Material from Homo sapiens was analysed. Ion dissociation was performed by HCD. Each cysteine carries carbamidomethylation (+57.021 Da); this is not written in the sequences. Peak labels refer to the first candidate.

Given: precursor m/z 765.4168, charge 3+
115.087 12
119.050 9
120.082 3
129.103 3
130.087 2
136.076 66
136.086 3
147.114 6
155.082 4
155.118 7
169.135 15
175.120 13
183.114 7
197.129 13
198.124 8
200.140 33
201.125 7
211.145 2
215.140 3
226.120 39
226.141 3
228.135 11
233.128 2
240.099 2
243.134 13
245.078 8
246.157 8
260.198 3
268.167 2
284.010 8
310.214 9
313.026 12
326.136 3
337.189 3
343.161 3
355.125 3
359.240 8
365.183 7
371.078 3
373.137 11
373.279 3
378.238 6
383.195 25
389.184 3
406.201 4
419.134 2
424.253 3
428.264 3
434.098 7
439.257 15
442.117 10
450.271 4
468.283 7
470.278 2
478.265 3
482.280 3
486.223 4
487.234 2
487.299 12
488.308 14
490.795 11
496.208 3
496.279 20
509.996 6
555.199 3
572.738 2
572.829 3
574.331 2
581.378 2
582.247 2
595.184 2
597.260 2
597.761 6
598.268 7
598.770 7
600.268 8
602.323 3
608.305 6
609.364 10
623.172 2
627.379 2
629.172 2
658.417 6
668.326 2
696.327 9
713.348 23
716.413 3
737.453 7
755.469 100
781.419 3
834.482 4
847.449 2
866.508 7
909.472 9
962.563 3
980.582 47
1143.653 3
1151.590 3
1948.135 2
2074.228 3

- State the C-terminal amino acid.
  K, lysine.

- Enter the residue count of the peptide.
  It has 20 residues.

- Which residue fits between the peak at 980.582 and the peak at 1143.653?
  Gap: 163.071 | Match: tyrosine (Y) | Residue mass: 163.063

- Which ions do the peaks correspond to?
  147.114: y1 | 260.198: y2 | 373.279: y3 | 488.308: y4 | 658.417: y6 | 755.469: y7 | 378.238: y7^2 | 980.582: y9 | 490.795: y9^2 | 1143.653: y10 | 228.135: b2 | 343.161: b3 | 600.268: b5 | 713.348: b6 | 909.472: b8 | 1151.590: b10 | 129.103: y1-H2O | 130.087: y1-NH3 | 737.453: y7-H2O | 866.508: y8-NH3 | 962.563: y9-H2O | 482.280: y9-NH3^2 | 326.136: b3-NH3 | 582.247: b5-H2O | 696.327: b6-NH3 | 200.140: a2 | 155.082: int PG | 169.135: int PV-CO | 197.129: int PV | 198.124: int PQ-CO | 211.145: int LP | 215.140: int LE-CO | 226.120: int PQ | 243.134: int LE | 245.078: int DE | 268.167: int PGL | 310.214: int LPV | 355.125: int DEQ-H2O | 373.137: int DEQ | 383.195: int PGLD | 389.184: int YPQ | 406.201: int LEY | 439.257: int PVLE | 486.223: int IDEQ | 496.279: int PGLDI | 602.323: int PVLEY | 608.305: int PQPGLD | 609.364: int PGLDII | 136.076: imm Y

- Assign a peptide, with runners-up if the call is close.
  NIDEQLPVLEYPQPGLDIIK, confident, 99%